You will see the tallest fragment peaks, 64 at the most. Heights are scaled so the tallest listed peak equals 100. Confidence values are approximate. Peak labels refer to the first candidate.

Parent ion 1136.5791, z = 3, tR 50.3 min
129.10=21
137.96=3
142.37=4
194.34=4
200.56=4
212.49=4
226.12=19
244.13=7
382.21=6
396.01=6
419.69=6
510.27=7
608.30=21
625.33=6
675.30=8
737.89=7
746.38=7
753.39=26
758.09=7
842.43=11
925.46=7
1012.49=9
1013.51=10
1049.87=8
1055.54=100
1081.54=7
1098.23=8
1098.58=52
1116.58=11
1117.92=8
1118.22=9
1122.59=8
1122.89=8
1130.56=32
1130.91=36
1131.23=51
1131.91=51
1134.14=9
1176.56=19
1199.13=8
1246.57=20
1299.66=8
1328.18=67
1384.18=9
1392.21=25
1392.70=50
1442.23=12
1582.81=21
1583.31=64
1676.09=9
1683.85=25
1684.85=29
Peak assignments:
m/z 226.12: b2-H2O
m/z 244.13: b2
m/z 382.21: int. PANV
m/z 608.30: b6-NH3
m/z 625.33: b6
m/z 675.30: y5
m/z 746.38: b13-H2O^2+
m/z 753.39: b7
m/z 842.43: y14^2+
m/z 925.46: y7
m/z 1012.49: y8
m/z 1013.51: b9
m/z 1055.54: y27^3+
m/z 1098.23: y28^3+
m/z 1116.58: y19^2+
m/z 1130.56: p-H2O^3+
m/z 1130.91: p-NH3^3+
m/z 1176.56: b10
m/z 1246.57: y10
m/z 1328.18: y22^2+
m/z 1392.21: y23^2+
m/z 1392.70: y23^2+ 13C
m/z 1582.81: y27^2+
m/z 1583.31: y27^2+ 13C
m/z 1683.85: y14
m/z 1684.85: y14 13C
Proposed peptides:
1) DKPANVQPYYLYGSKPLNIAYSHIYSSYR (prob. 90%)
Elemental formula: C159H231N39O45
Error: +4.9 ppm
Protein match: Cytoplasmic FMR1-interacting protein 2 (CYFIP2, Q96F07)
Organism: Homo sapiens
Residues whose order the peaks leave open: P3-V6, P8-Y9, L11-K15, P16-I19, A20-Y21, H23-I24, Y25-R29

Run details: Species of origin: Homo sapiens. enzyme=trypsin. Fragmentation method: HCD.